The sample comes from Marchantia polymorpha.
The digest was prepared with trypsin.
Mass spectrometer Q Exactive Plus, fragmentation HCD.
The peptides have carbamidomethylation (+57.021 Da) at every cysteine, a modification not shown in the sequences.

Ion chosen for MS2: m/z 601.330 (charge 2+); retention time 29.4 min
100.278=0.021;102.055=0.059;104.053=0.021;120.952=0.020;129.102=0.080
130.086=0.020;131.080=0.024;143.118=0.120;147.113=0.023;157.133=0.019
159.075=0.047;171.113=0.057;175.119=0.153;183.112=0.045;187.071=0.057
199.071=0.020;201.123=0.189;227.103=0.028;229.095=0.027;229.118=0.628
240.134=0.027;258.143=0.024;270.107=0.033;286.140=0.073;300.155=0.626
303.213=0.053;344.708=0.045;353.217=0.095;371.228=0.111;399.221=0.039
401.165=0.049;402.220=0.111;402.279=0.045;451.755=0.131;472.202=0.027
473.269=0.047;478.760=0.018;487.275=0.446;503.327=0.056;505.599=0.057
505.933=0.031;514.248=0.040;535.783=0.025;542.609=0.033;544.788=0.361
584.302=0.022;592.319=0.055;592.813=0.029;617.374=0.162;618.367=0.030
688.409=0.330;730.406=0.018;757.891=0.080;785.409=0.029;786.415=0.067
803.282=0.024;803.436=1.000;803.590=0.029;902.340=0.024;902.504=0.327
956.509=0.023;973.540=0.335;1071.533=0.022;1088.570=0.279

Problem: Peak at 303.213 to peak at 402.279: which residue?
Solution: Gap of 99.066 observed, consistent with residue mass 99.068 for valine (V).

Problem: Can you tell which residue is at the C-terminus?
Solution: Residue: arginine (R).

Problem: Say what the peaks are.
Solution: 143.118 [int. AV-CO] | 159.075 [int. DA-CO] | 171.113 [int. AV] | 175.119 [y1] | 187.071 [int. DA] | 201.123 [a2] | 229.118 [b2] | 286.140 [int. DAV] | 300.155 [b3] | 303.213 [y2] | 344.708 [y6++] | 371.228 [a4] | 399.221 [b4] | 401.165 [int. DAVD] | 402.220 [y7++] | 402.279 [y3] | 451.755 [y8++] | 478.760 [y9-NH3++] | 487.275 [y9++] | 503.327 [y4] | 514.248 [b5] | 535.783 [y10-H2O++] | 544.788 [y10++] | 592.319 [p-H2O++] | 592.813 [p-NH3++] | 617.374 [y5] | 688.409 [y6] | 786.415 [y7-NH3] | 803.436 [y7] | 902.504 [y8] | 956.509 [y9-NH3] | 973.540 [y9] | 1071.533 [y10-NH3] | 1088.570 [y10]

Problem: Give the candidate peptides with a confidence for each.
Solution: IDAVDANTVKR
Confidence: 0.99